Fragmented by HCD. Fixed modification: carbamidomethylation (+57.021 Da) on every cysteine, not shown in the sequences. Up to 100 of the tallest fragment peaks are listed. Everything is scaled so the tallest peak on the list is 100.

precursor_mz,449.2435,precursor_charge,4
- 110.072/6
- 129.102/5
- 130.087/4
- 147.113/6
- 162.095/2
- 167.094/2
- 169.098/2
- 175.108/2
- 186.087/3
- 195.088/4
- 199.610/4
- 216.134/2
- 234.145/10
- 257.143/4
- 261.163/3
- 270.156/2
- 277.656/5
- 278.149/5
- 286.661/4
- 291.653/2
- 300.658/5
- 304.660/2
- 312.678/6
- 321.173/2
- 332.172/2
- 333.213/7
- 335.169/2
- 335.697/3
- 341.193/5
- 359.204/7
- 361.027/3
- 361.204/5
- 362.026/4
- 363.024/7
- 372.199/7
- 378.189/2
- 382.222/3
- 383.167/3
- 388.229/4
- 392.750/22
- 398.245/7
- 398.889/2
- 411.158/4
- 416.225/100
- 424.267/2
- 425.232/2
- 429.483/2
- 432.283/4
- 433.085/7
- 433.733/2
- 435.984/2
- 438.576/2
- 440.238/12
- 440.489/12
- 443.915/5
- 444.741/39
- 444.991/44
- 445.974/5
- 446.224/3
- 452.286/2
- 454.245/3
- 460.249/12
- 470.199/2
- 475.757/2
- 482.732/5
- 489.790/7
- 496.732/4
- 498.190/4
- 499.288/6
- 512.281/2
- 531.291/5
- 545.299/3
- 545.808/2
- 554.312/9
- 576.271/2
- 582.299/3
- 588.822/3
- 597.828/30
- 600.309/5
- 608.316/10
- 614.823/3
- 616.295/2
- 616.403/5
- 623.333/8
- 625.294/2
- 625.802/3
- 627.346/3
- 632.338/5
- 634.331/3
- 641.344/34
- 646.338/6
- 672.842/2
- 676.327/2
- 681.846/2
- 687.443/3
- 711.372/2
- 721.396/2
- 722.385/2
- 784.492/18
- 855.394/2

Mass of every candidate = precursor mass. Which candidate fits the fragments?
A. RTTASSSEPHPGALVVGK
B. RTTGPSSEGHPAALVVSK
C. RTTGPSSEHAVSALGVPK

Pick B, RTTGPSSEGHPAALVVSK.

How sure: very high
Peak annotations:
mz,ion
110.072,imm H
129.102,y1-H2O
130.087,y1-NH3
147.113,y1
167.094,int(GH-CO)
169.098,int(PA)
195.088,int(GH)
199.610,b4-H2O++
216.134,y2-H2O
234.145,y2
257.143,b5++
291.653,b6-H2O++
300.658,b6++
333.213,y3
335.169,b7-H2O++
341.193,b3-H2O
359.204,b3
388.229,a4
392.750,y8++
398.889,y12+++
416.225,b4
432.283,y4
444.741,p-H2O++++
444.991,p-NH3++++
452.286,int(PAALV)
460.249,y14+++
489.790,y10++
496.732,b10-H2O++
554.312,y11++
582.299,b6-H2O
588.822,y12-H2O++
597.828,y12++
600.309,b6
616.295,b13-H2O++
616.403,y6
625.294,b13++
625.802,b13++ iso1
632.338,y13-H2O++
641.344,y13++
672.842,b14-H2O++
681.846,b14++
687.443,y7
784.492,y8
855.394,b9-H2O